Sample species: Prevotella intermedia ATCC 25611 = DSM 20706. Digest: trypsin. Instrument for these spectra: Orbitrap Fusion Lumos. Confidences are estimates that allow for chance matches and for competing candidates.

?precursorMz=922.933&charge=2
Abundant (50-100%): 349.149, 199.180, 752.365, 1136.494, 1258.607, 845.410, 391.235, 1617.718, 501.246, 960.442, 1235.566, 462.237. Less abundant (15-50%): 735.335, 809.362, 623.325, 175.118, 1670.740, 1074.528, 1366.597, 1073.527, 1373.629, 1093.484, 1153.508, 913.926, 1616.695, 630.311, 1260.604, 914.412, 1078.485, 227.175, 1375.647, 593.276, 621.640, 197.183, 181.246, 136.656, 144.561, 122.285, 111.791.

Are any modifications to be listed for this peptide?
Modifications to report: none.

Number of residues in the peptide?
Peptide length = 15 residues.

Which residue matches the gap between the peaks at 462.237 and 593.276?
Peak-to-peak difference 131.039; matches methionine (M), residue mass 131.040.

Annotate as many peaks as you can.
175.118 y1 | 623.325 y4 | 752.365 y5 | 1153.508 y9 | 349.149 b3 | 462.237 b4 | 593.276 b5 | 1093.484 b10 | 1670.740 b14 | 735.335 y5-NH3 | 1136.494 y9-NH3 | 1235.566 y10-NH3 | 1366.597 y11-NH3 | 960.442 b9-H2O | 913.926 prec-H2O^2+ | 914.412 prec-NH3^2+

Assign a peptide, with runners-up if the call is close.
GYQLMVAQSDERYER - 0.99
Likely also present: IINEDGQLDTKDYYR, 2+, precursor 921.95. Ions: 227.175 b2 | 501.246 y3 | 845.410 y6 | 1073.527 y8 | 1258.607 y10 | 1373.629 y11